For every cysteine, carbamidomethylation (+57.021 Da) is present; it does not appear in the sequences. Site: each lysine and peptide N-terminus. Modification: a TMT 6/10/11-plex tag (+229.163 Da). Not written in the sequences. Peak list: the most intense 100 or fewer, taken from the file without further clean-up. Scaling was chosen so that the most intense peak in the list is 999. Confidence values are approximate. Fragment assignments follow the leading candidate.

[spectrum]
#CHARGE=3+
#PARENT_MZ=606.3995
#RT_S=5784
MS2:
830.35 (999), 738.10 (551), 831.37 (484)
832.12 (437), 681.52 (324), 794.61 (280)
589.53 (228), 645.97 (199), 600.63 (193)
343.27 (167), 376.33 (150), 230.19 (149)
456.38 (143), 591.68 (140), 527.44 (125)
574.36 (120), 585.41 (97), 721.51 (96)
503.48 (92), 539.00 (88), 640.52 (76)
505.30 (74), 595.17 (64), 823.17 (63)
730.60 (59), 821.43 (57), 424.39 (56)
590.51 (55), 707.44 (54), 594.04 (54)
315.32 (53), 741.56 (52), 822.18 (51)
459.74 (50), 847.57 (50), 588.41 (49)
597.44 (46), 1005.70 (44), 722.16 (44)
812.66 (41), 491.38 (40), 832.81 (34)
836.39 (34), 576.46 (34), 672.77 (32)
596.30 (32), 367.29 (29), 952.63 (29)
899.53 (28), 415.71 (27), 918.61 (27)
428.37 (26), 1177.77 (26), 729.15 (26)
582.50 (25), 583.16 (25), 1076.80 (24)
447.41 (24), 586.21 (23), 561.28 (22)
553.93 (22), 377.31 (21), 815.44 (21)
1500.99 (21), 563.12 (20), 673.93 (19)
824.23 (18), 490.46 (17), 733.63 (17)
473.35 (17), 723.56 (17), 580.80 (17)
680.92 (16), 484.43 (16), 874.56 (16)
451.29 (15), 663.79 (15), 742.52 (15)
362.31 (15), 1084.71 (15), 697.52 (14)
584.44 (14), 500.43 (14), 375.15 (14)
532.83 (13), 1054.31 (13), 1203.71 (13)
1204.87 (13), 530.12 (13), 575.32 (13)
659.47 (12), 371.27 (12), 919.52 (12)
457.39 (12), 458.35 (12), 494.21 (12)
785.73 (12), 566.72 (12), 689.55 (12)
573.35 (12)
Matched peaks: y(1) +K 376.33; y(2)^2 +K 367.29; y(3) +N 847.57; y(3)^2 424.39; y(4) +A 918.61; y(5) +S 1005.70; y(5)^2 503.48; y(6) +A 1076.80; y(6)^2 539.00; y(7) +T 1177.77; y(7)^2 589.53; y(8)^2 +L 645.97; y(9)^2 +A 681.52; y(10)^2 +I 738.10; b(1) +L 343.27; b(2) +I 456.38; b(3) +A 527.44; b(4) +L 640.52; b(5) +T 741.56; b(6) +A 812.66; b(7) +S 899.53; b(9) +AN 1084.71; b(10)^2 +K 721.51; y(10)-H2O^2 729.15; b(6)-H2O 794.61; b(8)-H2O 952.63; a(1) 315.32; a(2) 428.37; p-H2O^3 600.63; y(1)+i 377.31; b(2)+i 457.39; b(5)+i 742.52; y(4)+i 919.52
Match: LIALTASANKK 99%
Mods: only the fixed ones; Monoisotopic mass: 1816.1755 Da; Matched intensity: 45%; Protein match: Kinetochore-associated protein 1 (KNTC1, P50748); Residues: 319-329; Protein's organism: Homo sapiens; Measured neutral mass: 1816.177 Da

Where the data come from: The sample was obtained from Homo sapiens. Experimental condition: run type: fraction series; strain: Jurkat; material: cells; health: T-cell acute lymphoblastic leukemia cell line; time: 4 hours; tmt channels: vehicle (DMSO) x3, ALV1 1 µM, ALV2 1 µM; fraction: 10. The protease here was trypsin. The instrument in this experiment was Orbitrap Fusion Lumos; ions were fragmented by CID. Fragments were measured at unit resolution, so match them within 0.5 m/z.